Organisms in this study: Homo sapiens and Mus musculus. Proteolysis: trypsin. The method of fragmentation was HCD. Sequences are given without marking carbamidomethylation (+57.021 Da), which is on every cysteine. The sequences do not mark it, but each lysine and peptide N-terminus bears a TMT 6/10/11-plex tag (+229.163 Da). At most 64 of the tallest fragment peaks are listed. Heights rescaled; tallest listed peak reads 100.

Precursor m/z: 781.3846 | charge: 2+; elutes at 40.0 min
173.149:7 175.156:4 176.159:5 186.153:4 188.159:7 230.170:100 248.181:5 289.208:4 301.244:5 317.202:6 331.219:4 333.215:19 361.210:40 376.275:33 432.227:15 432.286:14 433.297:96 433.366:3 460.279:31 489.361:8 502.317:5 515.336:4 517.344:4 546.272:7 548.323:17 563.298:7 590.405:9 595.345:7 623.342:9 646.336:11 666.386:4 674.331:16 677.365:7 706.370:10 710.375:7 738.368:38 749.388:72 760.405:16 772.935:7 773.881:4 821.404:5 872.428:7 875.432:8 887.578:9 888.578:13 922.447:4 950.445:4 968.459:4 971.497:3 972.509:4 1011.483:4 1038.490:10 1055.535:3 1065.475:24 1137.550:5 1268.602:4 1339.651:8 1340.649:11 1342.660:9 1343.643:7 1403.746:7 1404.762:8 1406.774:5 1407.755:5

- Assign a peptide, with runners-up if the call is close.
  MVYDM(ox)EN(deam)GK
ID confidence: 99%

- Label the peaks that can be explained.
  230.170 -> intact tag, 333.215 -> a1+, 361.210 -> b1+, 376.275 -> y1+, 432.286 -> a2+, 433.297 -> y2+, 460.279 -> b2+, 548.323 -> y3+, 595.345 -> a3+, 623.342 -> b3+, 677.365 -> y4+, 710.375 -> a4+, 738.368 -> b4+, 749.388 -> p-CH4SO++, 760.405 -> y5-CH4SO+, 821.404 -> b5-CH4SO+, 875.432 -> y6-CH4SO+, 950.445 -> b6-CH4SO+, 1038.490 -> y7-CH4SO+, 1065.475 -> b7-CH4SO+

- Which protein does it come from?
  Nicastrin (Ncstn, P57716, Mus musculus), residues 342 to 350.

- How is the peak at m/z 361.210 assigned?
  The peak at m/z 361.210 is assigned to b1+, which represents the first residue (M), charge 1+.

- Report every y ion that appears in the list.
  y1, y2, y3 and y4.